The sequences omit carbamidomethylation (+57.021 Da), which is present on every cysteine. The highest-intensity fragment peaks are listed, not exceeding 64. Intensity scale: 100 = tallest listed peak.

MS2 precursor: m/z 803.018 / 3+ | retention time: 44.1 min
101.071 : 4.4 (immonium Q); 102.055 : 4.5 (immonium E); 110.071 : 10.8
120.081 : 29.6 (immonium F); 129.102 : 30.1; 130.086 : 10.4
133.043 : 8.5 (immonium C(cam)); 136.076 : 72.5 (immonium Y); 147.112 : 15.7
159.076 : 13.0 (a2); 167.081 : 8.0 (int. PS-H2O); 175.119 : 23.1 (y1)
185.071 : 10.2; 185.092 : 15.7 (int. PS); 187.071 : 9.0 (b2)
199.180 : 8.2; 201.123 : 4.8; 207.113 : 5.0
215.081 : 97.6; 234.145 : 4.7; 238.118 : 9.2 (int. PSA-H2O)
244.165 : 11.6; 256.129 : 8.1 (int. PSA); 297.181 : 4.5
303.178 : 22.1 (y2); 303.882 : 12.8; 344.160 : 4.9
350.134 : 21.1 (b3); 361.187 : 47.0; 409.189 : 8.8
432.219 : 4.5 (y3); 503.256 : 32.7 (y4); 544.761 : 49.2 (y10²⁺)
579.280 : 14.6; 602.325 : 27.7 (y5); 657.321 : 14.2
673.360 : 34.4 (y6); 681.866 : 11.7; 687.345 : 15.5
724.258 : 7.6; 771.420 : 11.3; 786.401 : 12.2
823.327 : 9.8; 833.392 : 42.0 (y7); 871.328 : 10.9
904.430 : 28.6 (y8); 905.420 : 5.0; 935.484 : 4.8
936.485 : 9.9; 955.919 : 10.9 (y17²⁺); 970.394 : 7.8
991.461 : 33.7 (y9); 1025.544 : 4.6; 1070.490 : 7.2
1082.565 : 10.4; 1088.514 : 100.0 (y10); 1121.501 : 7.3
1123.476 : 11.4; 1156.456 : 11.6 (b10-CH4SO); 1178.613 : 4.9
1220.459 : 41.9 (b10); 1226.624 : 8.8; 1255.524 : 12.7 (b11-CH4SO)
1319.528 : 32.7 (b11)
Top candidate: DAYFSM[Oxidation]MDKDVPSACAVAEQR
Match probability: 0.55
Alternative assignments: DAYFSMM[Oxidation]DKDVPSACAVAEQR [0.45]
Positional isomers that this scan does not fully resolve.
From protein: A-kinase anchor protein SPHKAP (SPHKAP, Q2M3C7) | Precursor neutral mass: 2406.032 Da

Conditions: The material is from Homo sapiens. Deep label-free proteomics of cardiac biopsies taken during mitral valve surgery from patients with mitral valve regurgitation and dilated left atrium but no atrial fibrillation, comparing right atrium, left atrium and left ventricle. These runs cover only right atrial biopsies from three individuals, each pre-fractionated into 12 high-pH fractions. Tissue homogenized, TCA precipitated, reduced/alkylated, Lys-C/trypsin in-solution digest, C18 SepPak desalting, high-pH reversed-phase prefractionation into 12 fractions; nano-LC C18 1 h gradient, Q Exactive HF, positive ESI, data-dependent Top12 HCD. Proteins were cut into peptides with trypsin. Tandem mass spectra were obtained by HCD.